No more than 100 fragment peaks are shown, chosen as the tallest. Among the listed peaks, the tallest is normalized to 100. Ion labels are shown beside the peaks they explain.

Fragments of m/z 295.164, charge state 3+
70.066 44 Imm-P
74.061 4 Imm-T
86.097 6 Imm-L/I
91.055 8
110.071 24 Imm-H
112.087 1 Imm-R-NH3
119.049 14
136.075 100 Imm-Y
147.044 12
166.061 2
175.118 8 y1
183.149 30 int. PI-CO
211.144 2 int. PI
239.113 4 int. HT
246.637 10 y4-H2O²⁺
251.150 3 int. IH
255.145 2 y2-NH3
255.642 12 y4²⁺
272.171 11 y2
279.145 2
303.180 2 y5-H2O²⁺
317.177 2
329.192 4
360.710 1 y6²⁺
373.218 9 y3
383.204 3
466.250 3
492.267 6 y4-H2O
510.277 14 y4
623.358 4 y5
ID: YPIHTPR
Probability: 99%
PTMs: none
Matched intensity: 86%
Bond coverage: 6 of 6
From protein: Aggrecan core protein (ACAN, P16112)
Precursor neutral mass: 882.470 Da

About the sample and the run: The sample was sourced from Homo sapiens. Recorded for this sample: material: cartilage tissue; clinical group: osteoarthritis; extract: tryptic peptide digest. Enzyme used for proteolysis: trypsin. Setup: Q Exactive, HCD.